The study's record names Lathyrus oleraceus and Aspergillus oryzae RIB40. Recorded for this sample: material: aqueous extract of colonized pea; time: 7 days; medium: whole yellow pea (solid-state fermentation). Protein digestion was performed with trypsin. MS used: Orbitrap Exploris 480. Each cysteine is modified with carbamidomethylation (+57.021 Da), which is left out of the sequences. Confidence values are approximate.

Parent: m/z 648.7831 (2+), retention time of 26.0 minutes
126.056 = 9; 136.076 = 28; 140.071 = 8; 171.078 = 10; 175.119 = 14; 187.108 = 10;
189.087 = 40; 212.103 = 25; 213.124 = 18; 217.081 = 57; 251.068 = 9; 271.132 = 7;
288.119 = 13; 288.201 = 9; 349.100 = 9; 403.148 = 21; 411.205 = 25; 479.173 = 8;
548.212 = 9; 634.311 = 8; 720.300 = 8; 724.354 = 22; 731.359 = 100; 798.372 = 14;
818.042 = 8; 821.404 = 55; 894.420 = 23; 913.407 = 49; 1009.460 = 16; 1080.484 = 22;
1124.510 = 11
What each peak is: {"immonium Y": 136.08, "y2-NH3": 187.11, "a2": 189.09, "b2": 217.08, "b3": 288.12, "b4": 403.15, "y6": 634.31, "y7": 731.36, "y8": 894.42, "y9": 1009.46, "y10": 1080.48}
Candidate: SEADYPSDVEGK
Reliability: fairly high, 90%
Explained intensity: 51%
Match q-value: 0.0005
Source protein: probable leucine aminopeptidase 2 (lap2, Q2ULM2)
Residues: 128-139
Precursor neutral mass: 1295.552 Da
Cleavage: one end was not made by the enzyme